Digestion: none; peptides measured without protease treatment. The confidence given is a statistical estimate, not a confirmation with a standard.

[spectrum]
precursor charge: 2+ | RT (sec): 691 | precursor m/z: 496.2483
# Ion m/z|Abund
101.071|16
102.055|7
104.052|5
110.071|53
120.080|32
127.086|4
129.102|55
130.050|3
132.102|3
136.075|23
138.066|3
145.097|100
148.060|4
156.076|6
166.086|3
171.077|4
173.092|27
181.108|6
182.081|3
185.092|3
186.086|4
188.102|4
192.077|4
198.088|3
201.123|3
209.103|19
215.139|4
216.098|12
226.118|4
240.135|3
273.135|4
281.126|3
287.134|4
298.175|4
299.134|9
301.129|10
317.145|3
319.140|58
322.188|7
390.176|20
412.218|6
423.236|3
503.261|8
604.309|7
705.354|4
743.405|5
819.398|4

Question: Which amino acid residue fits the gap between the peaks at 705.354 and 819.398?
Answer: They sit 114.044 apart, and that matches asparagine (N) (residue mass 114.043).

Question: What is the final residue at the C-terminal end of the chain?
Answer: Tyrosine, symbol Y.

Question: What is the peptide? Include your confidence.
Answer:
  TANTTLAHY - 0.90

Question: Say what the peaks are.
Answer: 110.071: imm. H, 136.075: imm. Y, 145.097: a2, 173.092: b2, 181.108: int(AH-CO), 182.081: y1, 186.086: int(AN), 188.102: int(NT-CO), 198.088: int(NT-H2O), 209.103: int(AH), 215.139: int(TL), 216.098: int(NT), 287.134: b3, 299.134: int(NTT-H2O), 301.129: y2-H2O, 317.145: int(NTT), 319.140: y2, 322.188: int(LAH), 390.176: y3, 423.236: int(TLAH), 503.261: y4, 604.309: y5, 705.354: y6, 819.398: y7

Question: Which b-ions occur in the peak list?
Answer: b2 and b3.